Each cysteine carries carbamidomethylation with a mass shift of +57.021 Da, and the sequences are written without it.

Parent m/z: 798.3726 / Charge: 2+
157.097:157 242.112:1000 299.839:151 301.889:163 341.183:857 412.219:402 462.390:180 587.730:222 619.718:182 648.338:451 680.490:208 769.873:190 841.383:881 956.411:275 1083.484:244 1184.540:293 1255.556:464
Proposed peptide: [+27.9949]-GVGVALDDPYENYR - 40% or something else - 60%
Observed mass: 1594.731 Da
Assigned peaks: 242.112: b3 | 841.383: y6 | 341.183: b4 | 1255.556: y10 | 412.219: b5 | 956.411: y7 | 157.097: a2

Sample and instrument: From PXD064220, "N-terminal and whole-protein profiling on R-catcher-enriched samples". Sampled organism(s): Homo sapiens. Sample details: material: cell line lysate, R-catcher-enriched proteins; treatment: R-catcher pull-down (N-terminal arginylation binder); extract: whole-protein tryptic digest, high-pH RPLC fractionated; fraction: high-pH fraction 06. Cleavage enzyme: trypsin. Acquired on Q Exactive with HCD.